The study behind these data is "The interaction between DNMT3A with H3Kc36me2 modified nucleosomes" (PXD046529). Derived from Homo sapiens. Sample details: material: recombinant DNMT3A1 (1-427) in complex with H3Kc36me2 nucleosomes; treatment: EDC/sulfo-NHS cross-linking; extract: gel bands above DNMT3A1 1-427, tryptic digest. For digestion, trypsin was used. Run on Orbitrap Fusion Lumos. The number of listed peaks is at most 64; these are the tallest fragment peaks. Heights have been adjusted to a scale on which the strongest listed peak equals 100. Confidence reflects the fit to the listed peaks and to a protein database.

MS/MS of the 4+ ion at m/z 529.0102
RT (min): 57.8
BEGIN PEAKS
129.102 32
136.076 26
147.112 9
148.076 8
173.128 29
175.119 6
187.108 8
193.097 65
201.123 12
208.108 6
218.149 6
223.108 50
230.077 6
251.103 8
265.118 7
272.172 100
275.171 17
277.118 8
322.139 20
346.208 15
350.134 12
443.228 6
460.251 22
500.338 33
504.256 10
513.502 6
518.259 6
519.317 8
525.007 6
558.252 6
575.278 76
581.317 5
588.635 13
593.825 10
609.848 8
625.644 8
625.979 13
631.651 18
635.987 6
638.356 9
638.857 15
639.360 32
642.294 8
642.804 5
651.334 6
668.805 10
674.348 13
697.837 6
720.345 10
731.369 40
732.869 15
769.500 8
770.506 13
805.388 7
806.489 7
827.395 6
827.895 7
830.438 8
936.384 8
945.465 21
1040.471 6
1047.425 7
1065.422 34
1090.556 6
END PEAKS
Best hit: [+57.0215]-YENGKYDIKDVGVDNAGAK (60%) / YE[+57.0215]NGKYDIKDVGVDNAGAK (25%)
Localization is not certain.
Precursor neutral mass: 2112.012 Da
Marked peaks (best match): 129.102 [y1-18] | 136.076 [Y immonium] | 147.112 [y1] | 193.097 [a1] | 201.123 [y2-17] | 218.149 [y2] | 230.077 [int(DN)] | 275.171 [y3] | 322.139 [a2] | 346.208 [y4] | 350.134 [b2] | 443.228 [y5-17] | 460.251 [y5] | 558.252 [y6-17] | 575.278 [y6] | 588.635 [y17^3+] | 593.825 [y12^2+] | 631.651 [y18^3+] | 642.294 [b10^2+] | 651.334 [y13^2+] | 674.348 [y7] | 720.345 [b12^2+] | 731.369 [y8] | 732.869 [y14^2+] | 827.395 [b14^2+] | 827.895 [b14^2+ M+1] | 830.438 [y9] | 945.465 [y10] | 1040.471 [b8]